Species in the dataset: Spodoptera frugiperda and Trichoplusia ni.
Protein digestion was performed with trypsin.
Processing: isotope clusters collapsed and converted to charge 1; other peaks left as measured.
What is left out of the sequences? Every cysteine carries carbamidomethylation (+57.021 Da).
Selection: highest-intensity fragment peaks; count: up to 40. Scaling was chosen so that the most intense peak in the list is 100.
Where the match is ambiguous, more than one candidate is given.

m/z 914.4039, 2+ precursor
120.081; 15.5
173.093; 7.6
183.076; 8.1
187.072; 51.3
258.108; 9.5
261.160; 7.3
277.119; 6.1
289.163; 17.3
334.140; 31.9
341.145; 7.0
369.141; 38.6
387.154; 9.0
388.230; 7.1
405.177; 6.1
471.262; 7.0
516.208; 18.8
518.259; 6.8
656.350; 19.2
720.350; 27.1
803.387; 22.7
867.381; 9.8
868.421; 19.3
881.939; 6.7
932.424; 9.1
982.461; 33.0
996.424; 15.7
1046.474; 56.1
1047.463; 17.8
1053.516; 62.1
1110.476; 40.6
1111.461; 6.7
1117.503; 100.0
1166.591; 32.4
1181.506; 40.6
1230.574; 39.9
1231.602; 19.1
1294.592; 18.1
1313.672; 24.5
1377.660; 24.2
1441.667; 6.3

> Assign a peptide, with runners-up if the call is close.
EAGEFLANEM[Oxidation]GQM[Oxidation]VNR (0.99)

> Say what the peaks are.
y2 at 289.163, y3 at 388.230, y6 at 720.350, y7 at 867.381, y8 at 996.424, y9 at 1110.476, y10 at 1181.506, y11 at 1294.592, y12 at 1441.667, b3 at 258.108, b4 at 387.154, y6-CH4SO at 656.350, y7-CH4SO at 803.387, y8-CH4SO at 932.424, y9-CH4SO at 1046.474, y10-CH4SO at 1117.503, y12-CH4SO at 1377.660, b2-H2O at 183.076, b4-H2O at 369.141, b5-H2O at 516.208, a2 at 173.093, internal GEF at 334.140, internal AGEF at 405.177, Imm-F at 120.081

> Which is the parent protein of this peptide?
Glycerol-3-phosphate dehydrogenase (LOC113493170, A0A7E5VEY1, Trichoplusia ni), residues 604 to 619.